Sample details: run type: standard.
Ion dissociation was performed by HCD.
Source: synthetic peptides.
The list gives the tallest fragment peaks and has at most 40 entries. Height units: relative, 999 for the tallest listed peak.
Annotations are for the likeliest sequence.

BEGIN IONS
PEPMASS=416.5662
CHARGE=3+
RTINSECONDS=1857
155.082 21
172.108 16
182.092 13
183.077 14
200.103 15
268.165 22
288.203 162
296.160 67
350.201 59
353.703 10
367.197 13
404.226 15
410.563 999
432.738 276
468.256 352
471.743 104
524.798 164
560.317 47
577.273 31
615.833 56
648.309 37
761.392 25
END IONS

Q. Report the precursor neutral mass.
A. Applying (m/z − 1.00728) × 3 yields 1246.677 Da.

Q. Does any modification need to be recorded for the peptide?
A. No, there is none to report.

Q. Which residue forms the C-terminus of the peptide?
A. Arginine, i.e. R.

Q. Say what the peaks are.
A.
- a2, 172.108
- b2-H2O, 182.092
- b2-NH3, 183.077
- b2, 200.103
- y2, 288.203
- b3-NH3, 296.160
- y9+++, 350.201
- y5++, 353.703
- b4-NH3, 367.197
- y6++, 404.226
- precursor-H2O+++, 410.563
- y7++, 432.738
- y8++, 468.256
- b9-H2O++, 471.743
- y9++, 524.798
- y10++, 560.317

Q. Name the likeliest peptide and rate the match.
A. QALAGTFRDLR
Chance of being right: 0.99